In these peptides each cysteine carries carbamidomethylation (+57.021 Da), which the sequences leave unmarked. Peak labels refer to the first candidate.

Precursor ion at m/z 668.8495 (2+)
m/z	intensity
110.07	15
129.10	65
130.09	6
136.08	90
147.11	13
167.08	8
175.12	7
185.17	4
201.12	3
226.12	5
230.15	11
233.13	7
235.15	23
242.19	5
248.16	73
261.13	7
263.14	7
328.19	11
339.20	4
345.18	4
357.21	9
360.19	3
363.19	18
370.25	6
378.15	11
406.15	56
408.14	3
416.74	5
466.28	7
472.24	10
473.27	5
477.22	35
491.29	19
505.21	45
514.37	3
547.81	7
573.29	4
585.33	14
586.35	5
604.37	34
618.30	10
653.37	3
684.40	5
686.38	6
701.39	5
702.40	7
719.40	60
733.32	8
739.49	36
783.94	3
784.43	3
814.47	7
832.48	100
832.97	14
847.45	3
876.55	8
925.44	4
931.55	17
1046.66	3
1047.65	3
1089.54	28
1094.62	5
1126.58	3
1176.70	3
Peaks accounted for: 147.11 (y1); 248.16 (y2); 363.19 (y3); 491.29 (y4); 604.37 (y5); 719.40 (y6); 832.48 (y7); 416.74 (y7 2+); 931.55 (y8); 466.28 (y8 2+); 1094.62 (y9); 547.81 (y9 2+); 406.15 (b3); 505.21 (b4); 618.30 (b5); 733.32 (b6); 1089.54 (b9); 129.10 (y1-H2O); 130.09 (y1-NH3); 230.15 (y2-H2O); 345.18 (y3-H2O); 473.27 (y4-H2O); 586.35 (y5-H2O); 701.39 (y6-H2O); 814.47 (y7-H2O); 378.15 (a3); 477.22 (a4); 235.15 (int(YV-CO)); 242.19 (int(IK)); 263.14 (int(YV)); 328.19 (int(VLD)); 357.21 (int(DIK)); 472.24 (int(DIKD)); 136.08 (imm Y)
Putative peptide: [Gln->pyro-Glu]-QMYVLDIKDTK (99%)
Modified residues: cyclisation to pyroglutamate on the N-terminus; Explained intensity: 80%; Bond coverage: 9 of 10; From protein: F-box only protein 42 (FBXO42, Q6P3S6); Location: 645-655; Taxon: Homo sapiens; Neutral mass: 1335.684 Da; Stretches of unproven order: Q1-M2

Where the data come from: This one is from Homo sapiens. The spectra were recorded with HCD fragmentation.